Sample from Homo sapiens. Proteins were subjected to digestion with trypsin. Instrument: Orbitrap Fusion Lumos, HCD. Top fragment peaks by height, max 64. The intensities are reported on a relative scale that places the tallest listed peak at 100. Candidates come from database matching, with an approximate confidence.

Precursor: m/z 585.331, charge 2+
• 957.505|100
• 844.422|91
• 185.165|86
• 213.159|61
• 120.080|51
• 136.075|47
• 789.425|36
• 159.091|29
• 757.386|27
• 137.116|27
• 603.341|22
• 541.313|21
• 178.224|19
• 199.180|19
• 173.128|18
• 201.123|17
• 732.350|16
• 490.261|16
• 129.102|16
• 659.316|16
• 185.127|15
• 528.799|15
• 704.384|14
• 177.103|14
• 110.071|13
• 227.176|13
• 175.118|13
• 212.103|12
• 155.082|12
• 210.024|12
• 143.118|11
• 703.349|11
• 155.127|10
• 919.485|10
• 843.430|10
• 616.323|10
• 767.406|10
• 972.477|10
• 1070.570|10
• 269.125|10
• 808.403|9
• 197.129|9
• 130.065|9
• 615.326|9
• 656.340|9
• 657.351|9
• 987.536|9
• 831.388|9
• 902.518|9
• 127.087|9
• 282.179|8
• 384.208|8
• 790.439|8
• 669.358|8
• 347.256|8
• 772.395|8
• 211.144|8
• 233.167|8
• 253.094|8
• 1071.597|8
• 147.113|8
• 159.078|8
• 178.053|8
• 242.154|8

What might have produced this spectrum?
VLISTDVWAR(+10) - 99%

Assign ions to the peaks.
185.127	y1
541.313	y4
656.340	y5
757.386	y6
844.422	y7
957.505	y8
213.159	b2
185.165	a2
159.091	imm W

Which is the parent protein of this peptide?
Eukaryotic initiation factor 4A-III (EIF4A3, P38919), residues 330 to 339.

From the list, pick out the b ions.
b2.

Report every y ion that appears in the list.
y1, y4, y5, y6, y7 and y8.

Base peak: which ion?
The peak at m/z 957.505 is assigned to y8, which represents the last 8 residues (ISTDVWAR), charge 1+.